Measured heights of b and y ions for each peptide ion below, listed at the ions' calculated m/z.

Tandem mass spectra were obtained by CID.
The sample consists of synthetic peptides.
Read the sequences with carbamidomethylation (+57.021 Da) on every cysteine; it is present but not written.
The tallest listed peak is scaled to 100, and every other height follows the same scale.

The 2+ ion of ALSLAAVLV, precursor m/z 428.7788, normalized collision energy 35
185.128	5	b2
231.170	26	y2
272.160	3	b3
330.239	57	y3
385.245	13	b4
401.276	20	y4
456.282	18	b5
472.313	6	y5
527.319	100	b6
585.397	1	y6
626.387	41	b7
672.429	8	y7
739.471	48	b8

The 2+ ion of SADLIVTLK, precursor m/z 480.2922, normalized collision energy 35
147.113	1	y1
159.076	17	b2
260.197	3	y2
274.103	23	b3
361.245	25	y3
387.187	23	b4
401.258	3	y7++
436.776	1	y8++
460.313	44	y4
500.271	23	b5
573.397	48	y5
599.340	16	b6
686.481	21	y6
700.388	4	b7
801.508	100	y7
813.472	3	b8
872.545	1	y8

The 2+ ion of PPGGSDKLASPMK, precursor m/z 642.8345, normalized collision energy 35
195.113	2	b2
252.134	1	b3
278.153	3	y2
309.156	1	b4
320.158	1	b7++
375.206	24	y3
376.701	1	b8++
396.188	2	b5
412.219	1	b9++
445.244	1	y8++
455.735	3	b10++
462.238	14	y4
488.760	2	y9++
504.261	3	b11++
511.215	25	b6
517.271	6	y10++
533.275	8	y5
545.782	13	y11++
569.782	21	b12++
594.308	100	y12++
639.310	1	b7
646.359	3	y6
752.394	3	b8
774.454	24	y7
823.431	16	b9
889.481	3	y8
910.463	30	b10
976.513	2	y9
1007.516	2	b11
1033.535	3	y10
1090.556	16	y11
1138.556	9	b12
1187.609	13	y12

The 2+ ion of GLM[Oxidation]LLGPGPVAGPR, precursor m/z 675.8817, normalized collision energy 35
272.172	1	y2
318.148	5	b3
327.190	1	y7++
329.193	5	y3
400.230	6	y4
404.227	1	y9++
431.232	11	b4
499.299	4	y5
517.311	5	y11++
544.316	50	b5
590.829	6	y12++
596.352	5	y6
601.338	47	b6
647.371	7	y13++
653.373	8	y7
698.391	4	b7
750.426	70	y8
755.412	4	b8
807.447	100	y9
852.465	1	b9
920.531	10	y10
951.533	5	b10
1022.570	6	b11
1033.615	4	y11
1079.592	2	b12
1176.645	1	b13
1180.651	1	y12
1293.735	1	y13

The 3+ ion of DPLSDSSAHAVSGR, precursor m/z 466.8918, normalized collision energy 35
175.119	1	y1
213.087	5	b2
232.140	1	y2
245.143	1	y5++
313.672	2	y6++
319.172	2	y3
326.171	12	b3
349.191	1	y7++
392.707	3	y8++
413.203	6	b4
418.241	3	y4
436.223	10	y9++
455.699	8	b9++
489.278	4	y5
491.217	2	b10++
493.736	17	y10++
528.230	7	b5
537.252	100	y11++
540.751	1	b11++
593.794	46	y12++
626.337	2	y6
642.321	1	y13++
697.374	1	y7
702.294	1	b7
773.331	1	b8
784.406	1	y8
871.438	1	y9
910.390	1	b9
981.427	1	b10
986.465	1	y10